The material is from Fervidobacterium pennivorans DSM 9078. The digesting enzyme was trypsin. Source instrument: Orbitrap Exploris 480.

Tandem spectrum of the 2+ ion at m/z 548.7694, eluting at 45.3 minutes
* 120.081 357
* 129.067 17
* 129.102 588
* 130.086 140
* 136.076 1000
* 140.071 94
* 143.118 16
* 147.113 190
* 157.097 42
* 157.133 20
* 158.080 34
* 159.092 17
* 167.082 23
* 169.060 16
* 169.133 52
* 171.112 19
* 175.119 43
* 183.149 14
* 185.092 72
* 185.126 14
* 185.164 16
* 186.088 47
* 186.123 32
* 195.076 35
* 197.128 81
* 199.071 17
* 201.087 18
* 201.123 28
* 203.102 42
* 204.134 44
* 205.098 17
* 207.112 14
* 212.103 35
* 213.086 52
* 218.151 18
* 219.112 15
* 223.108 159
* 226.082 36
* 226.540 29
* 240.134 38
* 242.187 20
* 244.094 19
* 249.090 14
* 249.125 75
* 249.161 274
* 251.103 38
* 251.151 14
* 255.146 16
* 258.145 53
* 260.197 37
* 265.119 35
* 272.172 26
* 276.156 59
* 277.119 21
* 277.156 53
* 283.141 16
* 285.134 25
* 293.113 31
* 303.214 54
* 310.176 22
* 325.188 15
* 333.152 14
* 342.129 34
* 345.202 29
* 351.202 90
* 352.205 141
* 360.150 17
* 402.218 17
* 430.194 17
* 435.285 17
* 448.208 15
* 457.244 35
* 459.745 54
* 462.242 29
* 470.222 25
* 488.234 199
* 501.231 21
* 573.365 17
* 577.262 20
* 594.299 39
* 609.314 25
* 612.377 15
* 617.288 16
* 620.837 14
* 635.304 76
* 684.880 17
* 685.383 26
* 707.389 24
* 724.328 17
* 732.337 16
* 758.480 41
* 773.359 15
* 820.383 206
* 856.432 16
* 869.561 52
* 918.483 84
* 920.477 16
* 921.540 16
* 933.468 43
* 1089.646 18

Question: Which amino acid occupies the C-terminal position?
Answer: Residue: lysine (K).

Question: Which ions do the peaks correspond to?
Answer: y1 147.11, y2 276.16, y4 488.23, y5 635.30, y7 820.38, y8 933.47, b2 277.16, b4 462.24, y1-H2O 129.10, y1-NH3 130.09, y2-H2O 258.15, y4-H2O 470.22, y5-H2O 617.29, a2 249.16, internal LG-CO 143.12, internal LG 171.11, internal PD-CO 185.09, internal GQ 186.09, internal PD 213.09, internal PDE 342.13, imm(F) 120.08, imm(Y) 136.08

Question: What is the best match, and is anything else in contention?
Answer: YLGQFPDEK, very high
Probably co-isolated: FEKGDFYGKEALLK (3+, m/z 548.96): y2 260.20, b2 277.12, b5 577.26, b6 724.33, y7 758.48, y8 921.54